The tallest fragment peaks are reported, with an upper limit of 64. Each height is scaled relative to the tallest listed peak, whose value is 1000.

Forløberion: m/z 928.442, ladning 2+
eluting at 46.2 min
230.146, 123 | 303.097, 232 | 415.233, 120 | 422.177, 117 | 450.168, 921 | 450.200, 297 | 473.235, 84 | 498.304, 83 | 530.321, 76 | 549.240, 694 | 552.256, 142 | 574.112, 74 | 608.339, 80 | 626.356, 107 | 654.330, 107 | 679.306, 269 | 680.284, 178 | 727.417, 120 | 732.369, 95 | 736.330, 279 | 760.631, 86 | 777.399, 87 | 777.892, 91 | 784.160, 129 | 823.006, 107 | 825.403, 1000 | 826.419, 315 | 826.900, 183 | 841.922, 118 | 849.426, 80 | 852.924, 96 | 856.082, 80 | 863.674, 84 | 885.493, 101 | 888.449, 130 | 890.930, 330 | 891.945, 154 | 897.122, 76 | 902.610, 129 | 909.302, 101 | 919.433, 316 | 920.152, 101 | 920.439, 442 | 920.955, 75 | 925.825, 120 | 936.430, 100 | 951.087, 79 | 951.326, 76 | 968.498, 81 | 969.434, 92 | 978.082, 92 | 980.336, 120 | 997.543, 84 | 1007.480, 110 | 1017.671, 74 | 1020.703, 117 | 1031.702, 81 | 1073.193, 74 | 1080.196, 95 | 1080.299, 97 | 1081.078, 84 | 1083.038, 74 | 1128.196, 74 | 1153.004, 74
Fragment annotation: [(450.200, "y4"), (679.306, "y7 +GAT"), (736.330, "y8 +G"), (849.426, "y9 +L"), (920.439, "y10 +A"), (654.330, "y13++ +MKQ"), (777.399, "y15++ +FV"), (841.922, "y16++ +E"), (303.097, "b2 +[+42.0106]-ME"), (450.168, "b3 +F"), (549.240, "b4 +V"), (680.284, "b5 +M"), (936.430, "b7 +KQ"), (1007.480, "b8 +A"), (825.403, "b15++"), (890.930, "b16++ +M"), (552.256, "b9-NH3++"), (422.177, "a3"), (919.433, "p-H2O++")]
Best match: [+42.0106]-MEFVMKQALGGATKDMG (prob. 0.99)
Elemental formula: C79H130N20O25S3
Matched intensity: 56%
Species: Mus musculus

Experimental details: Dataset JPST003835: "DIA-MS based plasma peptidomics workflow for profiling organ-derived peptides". The sample derives from Mus musculus. Experimental condition: material: cerebellum; extract: endogenous peptide extract. The workflow contained no protease digestion step. These spectra were measured on timsTOF HT.